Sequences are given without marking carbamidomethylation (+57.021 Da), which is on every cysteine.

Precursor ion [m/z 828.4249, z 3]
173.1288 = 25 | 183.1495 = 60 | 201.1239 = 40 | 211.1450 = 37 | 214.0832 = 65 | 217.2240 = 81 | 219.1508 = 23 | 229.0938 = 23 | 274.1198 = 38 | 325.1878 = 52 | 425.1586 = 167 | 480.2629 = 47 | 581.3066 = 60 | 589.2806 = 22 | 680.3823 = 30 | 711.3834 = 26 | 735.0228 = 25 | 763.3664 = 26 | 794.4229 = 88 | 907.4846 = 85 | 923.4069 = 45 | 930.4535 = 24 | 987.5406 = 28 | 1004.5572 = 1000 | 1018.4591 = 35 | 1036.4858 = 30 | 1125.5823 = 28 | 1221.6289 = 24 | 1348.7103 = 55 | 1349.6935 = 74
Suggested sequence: GSFTQLECLVSGSLPINVTWFK
Conf.: 90%
Mods: only the fixed ones | Calculated mass: 2482.2566 Da | Error: -1.5 ppm | Share of listed intensity explained: 73% | Bonds covered: 9 of 21 | Source protein: Titin isoform X1 (ttn.2, A0AC58GHF7) | Position in protein: 5786-5807 | Residues the ladder does not order: G1-E7, S11-L14, P15-I16, W20-K22
Labelled peaks: 480.2629 y3; 581.3066 y4; 680.3823 y5; 794.4229 y6; 1004.5572 y8; 1348.7103 y12; 763.3664 b7; 923.4069 b8; 1036.4858 b9; 987.5406 y8-NH3; 274.1198 b3-H2O; 1018.4591 b9-H2O; 173.1288 int(SL-CO); 183.1495 int(LP-CO); 201.1239 int(SL); 211.1450 int(LP); 325.1878 int(PIN); 711.3834 int(PINVTW)

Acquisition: organism=Danio rerio. The study asks how Notch signaling affects bone regeneration after mandibular injury in zebrafish, using pharmacological Notch inhibition and conditional transgenic Notch stimulation. Proteomics of the regenerating mandible tissue was used to examine how Notch shapes the metabolic landscape of the callus. Sample conditions: material: regenerating mandible tissue. Peptides were produced with trypsin as the protease. Instrument | Q Exactive HF. Fragment m/z values are singly charged equivalents where a charge could be assigned, and as recorded otherwise.